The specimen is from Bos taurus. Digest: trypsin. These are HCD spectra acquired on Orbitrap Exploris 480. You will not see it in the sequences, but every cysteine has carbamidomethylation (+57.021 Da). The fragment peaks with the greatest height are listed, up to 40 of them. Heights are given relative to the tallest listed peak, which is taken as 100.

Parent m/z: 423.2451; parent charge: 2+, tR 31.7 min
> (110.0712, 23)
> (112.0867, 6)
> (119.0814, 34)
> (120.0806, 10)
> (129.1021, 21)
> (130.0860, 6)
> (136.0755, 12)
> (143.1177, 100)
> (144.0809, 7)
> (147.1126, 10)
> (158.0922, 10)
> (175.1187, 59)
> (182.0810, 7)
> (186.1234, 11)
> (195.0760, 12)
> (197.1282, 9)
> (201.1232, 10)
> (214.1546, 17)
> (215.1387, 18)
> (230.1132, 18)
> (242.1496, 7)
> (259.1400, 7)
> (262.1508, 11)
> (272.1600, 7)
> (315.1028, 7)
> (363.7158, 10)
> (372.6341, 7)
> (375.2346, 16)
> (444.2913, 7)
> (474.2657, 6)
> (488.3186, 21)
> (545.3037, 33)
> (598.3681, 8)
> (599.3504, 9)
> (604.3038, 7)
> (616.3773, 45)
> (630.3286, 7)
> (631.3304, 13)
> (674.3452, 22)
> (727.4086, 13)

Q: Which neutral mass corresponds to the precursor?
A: With 1.00728 as the proton mass, (m/z − 1.00728) × 2 = 844.476 Da.

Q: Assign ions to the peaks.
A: {"175.1187": "y(1)", "262.1508": "y(2)", "375.2346": "y(3)", "488.3186": "y(4)", "616.3773": "y(5)", "230.1132": "b(2)", "158.0922": "y(1)-NH3", "598.3681": "y(5)-H2O", "599.3504": "y(5)-NH3", "727.4086": "y(6)-NH3", "363.7158": "y(6)-H2O++", "112.0867": "Imm-R-NH3"}

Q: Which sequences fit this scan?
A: TQQLLSR
Match confidence: confident

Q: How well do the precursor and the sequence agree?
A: By calculation the m/z is 423.2456, which means an error of -1.2 ppm.

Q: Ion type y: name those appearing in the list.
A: y1, y2, y3, y4 and y5.

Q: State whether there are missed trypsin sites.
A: Zero.